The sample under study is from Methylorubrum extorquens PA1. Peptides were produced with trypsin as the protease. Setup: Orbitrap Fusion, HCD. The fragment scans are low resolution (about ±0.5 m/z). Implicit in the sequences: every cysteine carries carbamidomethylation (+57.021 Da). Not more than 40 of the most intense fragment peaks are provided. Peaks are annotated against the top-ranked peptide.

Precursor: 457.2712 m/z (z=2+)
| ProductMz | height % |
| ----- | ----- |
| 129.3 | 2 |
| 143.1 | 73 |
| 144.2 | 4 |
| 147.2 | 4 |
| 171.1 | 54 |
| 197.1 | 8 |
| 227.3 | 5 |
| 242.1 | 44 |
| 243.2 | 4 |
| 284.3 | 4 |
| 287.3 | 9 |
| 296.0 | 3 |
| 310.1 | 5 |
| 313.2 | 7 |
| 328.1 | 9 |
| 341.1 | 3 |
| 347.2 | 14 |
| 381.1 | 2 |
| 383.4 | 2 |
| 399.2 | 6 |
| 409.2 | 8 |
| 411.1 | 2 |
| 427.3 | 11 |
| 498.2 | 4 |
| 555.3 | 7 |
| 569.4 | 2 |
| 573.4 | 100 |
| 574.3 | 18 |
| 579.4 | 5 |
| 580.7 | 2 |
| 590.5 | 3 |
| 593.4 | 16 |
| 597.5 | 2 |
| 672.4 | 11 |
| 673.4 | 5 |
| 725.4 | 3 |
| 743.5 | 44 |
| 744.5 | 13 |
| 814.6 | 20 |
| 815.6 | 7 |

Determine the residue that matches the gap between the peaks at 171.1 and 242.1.
With a residue mass of 71.0, alanine (A) matches the gap of 71.0.

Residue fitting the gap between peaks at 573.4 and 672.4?
The observed gap, 99.0, agrees with the residue mass of valine (V), 99.1.

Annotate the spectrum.
147.2  y1 +K
347.2  y3 +TV
573.4  y5 +PE
287.3  y5(2+)
672.4  y6 +V
743.5  y7 +A
814.6  y8 +A
171.1  b2 +VA
242.1  b3 +A
341.1  b4 +V
555.3  y5-H2O
725.4  y7-H2O
143.1  a2
574.3  y5+i
673.4  y6+i
744.5  y7+i
815.6  y8+i

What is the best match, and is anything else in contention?
1. VAAVPETVK - almost certain, 99%